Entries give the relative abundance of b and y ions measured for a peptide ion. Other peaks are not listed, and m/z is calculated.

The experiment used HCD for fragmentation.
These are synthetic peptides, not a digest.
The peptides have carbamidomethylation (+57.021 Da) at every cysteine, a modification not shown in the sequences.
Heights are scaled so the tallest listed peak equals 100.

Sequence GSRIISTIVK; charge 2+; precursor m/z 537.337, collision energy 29
147.113 [58] y1
246.181 [47] y2
301.162 [3] b3
358.208 [5] b7++
359.265 [3] y3
414.751 [5] b8++
527.330 [10] b5
547.345 [6] y5
614.362 [4] b6
660.429 [5] y6
715.410 [48] b7
773.513 [5] y7
828.494 [100] b8
927.562 [63] b9

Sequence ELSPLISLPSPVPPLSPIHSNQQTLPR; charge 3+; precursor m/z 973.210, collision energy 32
243.134 [6] b2
272.172 [3] y2
330.166 [3] b3
385.256 [1] y3
540.303 [5] b5
540.781 [2] y9++
645.849 [3] y11++
653.387 [4] b6
689.365 [2] y12++
740.419 [2] b7
742.421 [2] y6
794.434 [4] y14++
842.960 [100] y15++
853.503 [2] b8
856.464 [2] y7
941.021 [7] y17++
943.496 [4] y8
984.537 [2] y18++
1033.063 [25] y19++
1080.554 [4] y9
1089.605 [5] y20++
1133.121 [5] y21++
1189.663 [1] y22++
1290.691 [11] y11
1294.732 [1] y24++
1377.723 [5] y12
1490.807 [1] y13
1587.860 [5] y14
1684.913 [18] y15
1881.034 [2] y17

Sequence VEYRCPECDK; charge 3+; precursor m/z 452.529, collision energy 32
147.113 [18] y1
229.118 [12] b2
262.140 [15] y2
324.637 [1] y5++
422.170 [18] y3
482.702 [6] y7++
548.283 [1] b4
551.213 [3] y4
564.234 [100] y8++
628.755 [78] y9++
648.266 [12] y5
708.313 [2] b5
808.296 [5] y6
964.398 [2] y7

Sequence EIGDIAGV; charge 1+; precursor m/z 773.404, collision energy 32
118.086 [5] y1
175.108 [8] y2
243.134 [30] b2
246.145 [17] y3
300.155 [12] b3
359.229 [6] y4
415.182 [100] b4
528.266 [17] b5
531.277 [3] y6
599.304 [9] b6
656.325 [3] b7

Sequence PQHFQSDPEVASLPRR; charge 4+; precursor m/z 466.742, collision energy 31
175.119 [6] y1
226.119 [2] b2
255.627 [2] b4++
314.698 [1] y5++
319.656 [10] b5++
342.201 [22] y9+++
350.217 [6] y6++
363.178 [16] b3
399.751 [23] y7++
420.685 [12] b7++
428.273 [4] y3
464.272 [20] y8++
510.246 [6] b4
512.799 [100] y9++
570.312 [4] y10++
613.828 [12] y11++
628.389 [3] y5
638.305 [2] b5
677.857 [2] y12++
699.426 [2] y6
751.392 [2] y13++
798.494 [2] y7
840.363 [6] b7

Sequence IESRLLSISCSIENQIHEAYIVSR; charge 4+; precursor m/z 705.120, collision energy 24
175.119 [5] y1
243.134 [20] b2
356.721 [5] b6++
361.219 [5] y3
400.237 [8] b7++
456.779 [10] b8++
474.303 [5] y4
487.756 [5] y8++
500.295 [22] b9++
524.611 [2] y13+++
544.298 [8] y9++
553.621 [5] y14+++
580.311 [8] b10++
599.351 [5] b5
606.965 [25] y15+++
623.827 [10] b11++
635.976 [30] y16+++
637.367 [5] y5
665.349 [30] y11++
673.670 [5] y17+++
702.681 [2] y18+++
704.025 [2] b18+++
708.404 [5] y6
712.435 [18] b6
729.870 [90] y12++
744.890 [5] b13++
786.412 [55] y13++
799.467 [43] b7
829.928 [100] y14++
837.446 [5] y7
859.115 [27] y22+++
902.129 [12] y23+++
909.944 [62] y15++
912.551 [43] b8
953.460 [77] y16++
974.505 [10] y8
999.583 [18] b9
1010.002 [5] y17++
1053.518 [10] y18++
1055.533 [5] b18++
1087.589 [2] y9
1159.614 [2] b10
1246.646 [5] b11

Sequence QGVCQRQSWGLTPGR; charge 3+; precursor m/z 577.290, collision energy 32
165.100 [6] y3++
175.119 [15] y1
186.087 [9] b2
272.166 [6] y5++
285.156 [12] b3
329.193 [39] y3
365.177 [6] b6++
430.241 [39] y4
445.186 [6] b4
543.325 [18] y5
565.762 [12] b9++
579.312 [21] y10++
600.346 [100] y6
643.342 [30] y11++
723.357 [79] y12++
729.346 [3] b6
772.891 [36] y13++
778.375 [3] b14++
786.426 [21] y7
801.402 [55] y14++
857.405 [3] b7
873.458 [9] y8
944.437 [3] b8
1001.516 [3] y9

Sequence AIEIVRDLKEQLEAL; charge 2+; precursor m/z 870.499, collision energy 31
132.102 [12] y1
185.128 [61] b2
203.139 [15] y2
314.171 [87] b3
332.182 [7] y3
427.255 [27] b4
445.266 [8] y4
526.324 [9] b5
573.324 [8] y5
584.340 [13] b10++
648.370 [58] b11++
657.375 [6] y11++
682.425 [27] b6
702.367 [7] y6
704.912 [33] b12++
713.917 [14] y12++
769.433 [63] b13++
778.438 [10] y13++
797.452 [46] b7
804.951 [75] b14++
830.462 [14] y7
910.536 [100] b8
943.546 [11] y8
1038.631 [54] b9
1058.573 [4] y9
1167.673 [40] b10
1214.674 [5] y10
1295.732 [32] b11
1313.742 [8] y11
1408.816 [10] b12
1426.826 [4] y12
1537.858 [4] b13
1555.869 [4] y13

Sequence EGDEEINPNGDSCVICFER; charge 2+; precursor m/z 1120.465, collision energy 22
175.119 [6] y1
304.162 [6] y2
431.141 [4] b4
451.230 [7] y3
560.183 [13] b5
611.261 [29] y4
673.268 [30] b6
724.345 [15] y5
727.314 [6] y12++
784.335 [6] y13++
787.310 [35] b7
823.413 [5] y6
840.877 [1] y14++
905.398 [1] y15++
969.920 [2] y16++
983.444 [4] y7
998.406 [4] b9
1055.428 [2] b10
1070.476 [12] y8
1170.455 [5] b11
1185.503 [5] y9
1242.524 [12] y10
1356.567 [4] y11
1453.620 [100] y12
1516.586 [5] b14
1567.663 [51] y13
1629.670 [9] b15
1680.747 [7] y14
1789.700 [1] b16

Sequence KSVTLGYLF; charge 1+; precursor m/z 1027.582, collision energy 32
216.134 [8] b2
315.203 [21] b3
416.250 [26] b4
529.334 [60] b5
586.356 [35] b6
713.387 [17] y6
749.419 [100] b7
862.503 [82] b8

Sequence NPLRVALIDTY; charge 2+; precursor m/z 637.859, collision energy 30
182.081 [63] y1
212.103 [7] b2
283.129 [61] y2
325.187 [7] b3
326.200 [10] b6++
382.742 [20] b7++
398.156 [9] y3
439.285 [7] b8++
481.288 [14] b4
496.798 [22] b9++
511.240 [2] y4
547.322 [11] b10++
580.357 [8] b5
624.324 [3] y5
651.394 [37] b6
764.478 [89] b7
877.562 [88] b8
950.531 [5] y8
992.589 [100] b9
1063.615 [2] y9
1093.636 [20] b10

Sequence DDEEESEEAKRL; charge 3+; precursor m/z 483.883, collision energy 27
231.061 [51] b2
244.171 [3] y4++
288.203 [6] y2
308.692 [3] y5++
360.104 [11] b3
373.214 [5] y6++
416.298 [5] y3
416.730 [41] y7++
481.251 [59] y8++
487.335 [10] y4
489.146 [2] b4
545.772 [85] y9++
610.294 [100] y10++
616.378 [10] y5
667.807 [16] y11++
745.420 [5] y6
832.452 [9] y7
961.495 [4] y8

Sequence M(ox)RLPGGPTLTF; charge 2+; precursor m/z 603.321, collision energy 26
166.086 [16] y1
267.134 [75] y2
304.144 [5] b2
363.192 [5] b7++
380.218 [5] y3
413.716 [32] b8++
417.228 [27] b3
470.258 [34] b9++
514.281 [2] b4
520.781 [100] b10++
571.302 [10] b5
578.318 [5] y5
628.324 [23] b6
635.340 [2] y6
725.376 [2] b7
789.414 [18] y8
826.424 [50] b8
902.498 [2] y9
939.508 [84] b9
1040.556 [11] b10

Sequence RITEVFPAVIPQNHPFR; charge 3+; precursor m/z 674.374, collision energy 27
175.119 [3] y1
270.192 [4] b2
322.187 [2] y2
371.240 [3] b3
373.713 [3] b6++
419.240 [8] y3
422.240 [12] b7++
448.230 [54] y7++
457.758 [15] b8++
500.283 [2] b4
504.772 [9] y8++
507.293 [11] b9++
554.307 [1] y9++
556.299 [3] y4
563.835 [1] b10++
589.825 [2] y10++
599.351 [9] b5
638.352 [6] y11++
670.342 [4] y5
711.886 [6] y12++
746.420 [27] b6
761.420 [19] y13++
798.401 [4] y6
801.941 [2] b14++
825.941 [21] y14++
876.465 [21] y15++
895.453 [100] y7
914.509 [30] b8
933.007 [27] y16++
1008.537 [10] y8
1013.578 [37] b9
1107.606 [4] y9
1126.662 [19] b10
1178.643 [3] y10
1275.696 [2] y11